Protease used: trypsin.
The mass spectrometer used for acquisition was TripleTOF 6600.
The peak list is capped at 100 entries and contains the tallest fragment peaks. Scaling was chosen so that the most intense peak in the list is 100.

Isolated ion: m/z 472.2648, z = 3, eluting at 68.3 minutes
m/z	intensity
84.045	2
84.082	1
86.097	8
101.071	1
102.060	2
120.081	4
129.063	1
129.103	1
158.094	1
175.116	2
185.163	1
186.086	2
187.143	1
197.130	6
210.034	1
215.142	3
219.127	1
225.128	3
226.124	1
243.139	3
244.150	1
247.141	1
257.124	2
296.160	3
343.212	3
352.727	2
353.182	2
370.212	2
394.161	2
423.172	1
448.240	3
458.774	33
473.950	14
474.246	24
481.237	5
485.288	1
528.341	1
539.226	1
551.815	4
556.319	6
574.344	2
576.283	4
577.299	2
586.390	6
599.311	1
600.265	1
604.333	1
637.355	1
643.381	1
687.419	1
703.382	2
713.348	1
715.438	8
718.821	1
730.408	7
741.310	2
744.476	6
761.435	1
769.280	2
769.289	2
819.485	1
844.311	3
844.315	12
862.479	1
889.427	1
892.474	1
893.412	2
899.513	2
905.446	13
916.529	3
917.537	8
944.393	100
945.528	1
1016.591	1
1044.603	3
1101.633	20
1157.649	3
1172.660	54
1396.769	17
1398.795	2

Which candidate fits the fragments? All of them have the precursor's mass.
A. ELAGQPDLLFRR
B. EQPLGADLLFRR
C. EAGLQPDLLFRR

Answer: A, ELAGQPDLLFRR.

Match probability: 99%
Ion assignments:
mz,ion
1172.660,y10
458.774,y7++
1101.633,y9
86.097,L/I immonium
481.237,b5-H2O
120.081,F immonium
296.160,b3-H2O
215.142,a2
916.529,y7
1044.603,y8
225.128,b2-H2O
243.139,b2
353.182,b4-H2O
574.344,y4-NH3
84.045,E-H2O immonium
370.212,int(LAGQ)
175.116,y1
899.513,y7-NH3
257.124,int(AGQ)
352.727,y5++
643.381,y11++
687.419,y5-NH3
101.071,Q immonium
158.094,y1-NH3
819.485,y6